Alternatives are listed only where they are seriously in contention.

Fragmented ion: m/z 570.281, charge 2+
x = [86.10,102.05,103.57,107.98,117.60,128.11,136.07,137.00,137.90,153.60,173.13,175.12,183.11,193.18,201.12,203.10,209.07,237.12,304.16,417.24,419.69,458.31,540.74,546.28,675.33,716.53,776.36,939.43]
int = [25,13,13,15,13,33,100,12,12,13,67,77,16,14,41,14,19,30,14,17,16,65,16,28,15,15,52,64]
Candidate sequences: {"VTYTEELER": "near certain, 99%"}
PTMs: none
Monoisotopic mass: 1138.5506 Da
Bond coverage: 7 of 8
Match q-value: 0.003
From protein: Co-chaperonin GroES (groS, A0A0K2GAU8)
Position in protein: 24-32
Protein's organism: Nitrospira moscoviensis
Specificity: one end was not made by the enzyme
Order taken from the database: V1-T2
Explained peaks: 86.10 -> imm(L/I), 102.05 -> imm(E), 136.07 -> imm(Y), 173.13 -> a(2), 175.12 -> y(1), 183.11 -> b(2)-H2O, 201.12 -> b(2), 304.16 -> y(2), 417.24 -> y(3), 546.28 -> y(4), 675.33 -> y(5), 776.36 -> y(6), 939.43 -> y(7)

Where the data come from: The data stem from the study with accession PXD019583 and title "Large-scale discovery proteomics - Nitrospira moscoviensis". This one is from Nitrospira moscoviensis. Recorded for this sample: run type: fraction series; strain: M-1; genome: NZ_CP011801.1; material: cells; medium: NOB mineral salts medium with nitrite; setting: membrane bioreactor, steady state; extract: soluble protein fraction, high pH reversed-phase fractionated; fraction: high pH fraction 1. Digestion was done with trypsin. The peptides were measured on Q Exactive.